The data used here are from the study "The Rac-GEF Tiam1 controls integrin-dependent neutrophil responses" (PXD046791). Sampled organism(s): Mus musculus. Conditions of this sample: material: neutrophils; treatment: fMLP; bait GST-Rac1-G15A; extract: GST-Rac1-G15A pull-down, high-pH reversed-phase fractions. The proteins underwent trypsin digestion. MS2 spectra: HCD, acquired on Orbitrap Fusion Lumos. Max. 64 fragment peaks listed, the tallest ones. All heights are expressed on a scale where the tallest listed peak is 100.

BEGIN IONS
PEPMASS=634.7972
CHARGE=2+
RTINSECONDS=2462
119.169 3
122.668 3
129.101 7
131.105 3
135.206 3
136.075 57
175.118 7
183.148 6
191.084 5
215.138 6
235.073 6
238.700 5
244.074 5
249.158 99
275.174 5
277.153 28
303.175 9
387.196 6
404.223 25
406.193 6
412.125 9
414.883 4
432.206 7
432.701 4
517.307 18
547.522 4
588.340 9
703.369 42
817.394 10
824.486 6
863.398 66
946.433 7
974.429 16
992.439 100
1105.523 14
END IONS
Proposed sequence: YLEC[+57.0215]S[+27.9949]ALTQR
Assignment confidence: strong, 90%
Modifications: carbamidomethylation on C4 and formylation on S5
Theoretical neutral mass: 1267.5867 Da
Error: -5.4 ppm
Share of listed intensity explained: 85%
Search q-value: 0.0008
Neutral mass: 1267.580 Da
Order not shown by the fragments: none
Fragment assignments: 136.075 Y immonium; 175.118 y1+; 215.138 LT internal; 249.158 a2+; 277.153 b2+; 303.175 y2+; 387.196 y3-NH3+; 404.223 y3+; 406.193 b3+; 432.206 y7++; 517.307 y4+; 588.340 y5+; 703.369 y6+; 863.398 y7+; 974.429 y8-H2O+; 992.439 y8+; 1105.523 y9+